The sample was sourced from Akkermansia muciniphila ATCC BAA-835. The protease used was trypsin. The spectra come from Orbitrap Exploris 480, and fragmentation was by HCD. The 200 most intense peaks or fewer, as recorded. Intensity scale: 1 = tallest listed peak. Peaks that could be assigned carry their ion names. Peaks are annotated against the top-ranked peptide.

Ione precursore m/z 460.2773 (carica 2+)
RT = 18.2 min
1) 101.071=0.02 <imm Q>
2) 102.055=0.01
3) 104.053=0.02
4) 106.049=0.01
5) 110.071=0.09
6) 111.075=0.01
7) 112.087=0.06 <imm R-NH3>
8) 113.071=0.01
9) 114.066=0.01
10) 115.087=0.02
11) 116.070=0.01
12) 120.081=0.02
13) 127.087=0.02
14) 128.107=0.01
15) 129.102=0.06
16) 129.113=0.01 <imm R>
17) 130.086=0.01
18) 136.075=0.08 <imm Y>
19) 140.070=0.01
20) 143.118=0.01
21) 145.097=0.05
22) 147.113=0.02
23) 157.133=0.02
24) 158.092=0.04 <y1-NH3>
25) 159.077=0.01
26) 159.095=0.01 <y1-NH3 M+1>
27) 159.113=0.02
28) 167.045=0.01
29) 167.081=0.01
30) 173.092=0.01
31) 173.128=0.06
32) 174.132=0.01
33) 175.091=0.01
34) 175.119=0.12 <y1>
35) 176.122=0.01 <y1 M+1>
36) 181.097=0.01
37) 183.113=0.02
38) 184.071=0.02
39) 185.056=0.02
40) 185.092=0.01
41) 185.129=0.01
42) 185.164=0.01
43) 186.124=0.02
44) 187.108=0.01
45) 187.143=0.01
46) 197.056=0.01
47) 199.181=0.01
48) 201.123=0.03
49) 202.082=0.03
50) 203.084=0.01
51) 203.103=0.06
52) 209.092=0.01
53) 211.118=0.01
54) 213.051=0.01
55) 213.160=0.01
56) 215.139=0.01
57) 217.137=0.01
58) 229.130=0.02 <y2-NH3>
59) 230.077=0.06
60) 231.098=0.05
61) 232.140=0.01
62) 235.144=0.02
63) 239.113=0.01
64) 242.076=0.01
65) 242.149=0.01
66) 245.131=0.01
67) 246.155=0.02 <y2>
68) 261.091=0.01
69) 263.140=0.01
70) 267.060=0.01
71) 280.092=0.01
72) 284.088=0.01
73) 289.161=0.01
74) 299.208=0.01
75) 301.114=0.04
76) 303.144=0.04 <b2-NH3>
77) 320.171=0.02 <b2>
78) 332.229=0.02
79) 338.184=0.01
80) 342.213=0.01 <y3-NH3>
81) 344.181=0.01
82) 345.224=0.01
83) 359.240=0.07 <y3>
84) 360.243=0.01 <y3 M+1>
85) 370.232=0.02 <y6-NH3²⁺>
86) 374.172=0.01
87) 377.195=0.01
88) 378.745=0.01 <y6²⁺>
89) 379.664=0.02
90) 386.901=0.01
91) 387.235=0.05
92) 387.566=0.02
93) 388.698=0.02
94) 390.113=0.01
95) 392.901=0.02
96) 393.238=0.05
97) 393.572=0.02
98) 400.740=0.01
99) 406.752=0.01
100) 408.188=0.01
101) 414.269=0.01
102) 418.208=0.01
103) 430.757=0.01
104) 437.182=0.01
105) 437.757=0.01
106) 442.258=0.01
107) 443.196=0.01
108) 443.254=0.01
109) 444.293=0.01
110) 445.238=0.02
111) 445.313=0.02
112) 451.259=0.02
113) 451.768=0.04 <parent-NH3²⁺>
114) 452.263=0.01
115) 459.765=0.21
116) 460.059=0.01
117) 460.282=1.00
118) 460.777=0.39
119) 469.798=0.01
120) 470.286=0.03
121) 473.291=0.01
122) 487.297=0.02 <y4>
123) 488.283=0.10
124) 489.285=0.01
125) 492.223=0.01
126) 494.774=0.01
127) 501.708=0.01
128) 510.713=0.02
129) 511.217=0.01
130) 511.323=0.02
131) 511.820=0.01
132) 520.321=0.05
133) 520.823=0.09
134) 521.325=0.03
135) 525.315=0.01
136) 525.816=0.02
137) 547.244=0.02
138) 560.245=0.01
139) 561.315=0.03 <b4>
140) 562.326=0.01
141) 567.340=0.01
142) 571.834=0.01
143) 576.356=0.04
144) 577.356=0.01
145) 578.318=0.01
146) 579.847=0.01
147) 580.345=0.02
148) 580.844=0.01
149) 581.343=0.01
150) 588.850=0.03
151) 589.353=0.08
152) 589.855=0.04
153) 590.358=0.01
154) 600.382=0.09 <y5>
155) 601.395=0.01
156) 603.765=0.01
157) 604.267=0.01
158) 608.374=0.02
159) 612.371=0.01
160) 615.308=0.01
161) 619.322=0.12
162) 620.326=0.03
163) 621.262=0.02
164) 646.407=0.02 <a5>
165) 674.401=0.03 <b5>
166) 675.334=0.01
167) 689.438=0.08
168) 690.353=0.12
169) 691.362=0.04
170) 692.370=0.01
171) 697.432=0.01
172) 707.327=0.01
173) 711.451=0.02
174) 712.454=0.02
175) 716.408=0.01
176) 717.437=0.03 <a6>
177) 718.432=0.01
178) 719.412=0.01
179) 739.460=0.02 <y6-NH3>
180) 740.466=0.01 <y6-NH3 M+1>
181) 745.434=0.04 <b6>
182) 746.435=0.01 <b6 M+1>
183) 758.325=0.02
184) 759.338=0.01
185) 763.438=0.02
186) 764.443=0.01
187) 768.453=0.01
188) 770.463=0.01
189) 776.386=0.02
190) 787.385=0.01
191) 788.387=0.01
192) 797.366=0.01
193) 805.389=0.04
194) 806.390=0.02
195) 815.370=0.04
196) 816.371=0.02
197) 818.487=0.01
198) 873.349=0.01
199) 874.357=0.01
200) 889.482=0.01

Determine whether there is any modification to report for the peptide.
No reportable modification.

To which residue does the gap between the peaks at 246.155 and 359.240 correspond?
The spacing comes out at 113.085. That corresponds to leucine or isoleucine (L/I), residue mass 113.084.

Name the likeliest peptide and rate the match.
YRLQIAR (0.98)

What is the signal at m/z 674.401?
mz=674.401; ion=b5; description=the first 5 residues (YRLQI), charge 1+

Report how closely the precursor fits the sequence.
Error +0.1 ppm vs. calculated m/z 460.2772.

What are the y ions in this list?
y1, y2, y3, y4, y5 and y6.

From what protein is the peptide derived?
Beta-hexosaminidase Amuc_2136 (Amuc_2136, B2UPR7), residues 184 to 190.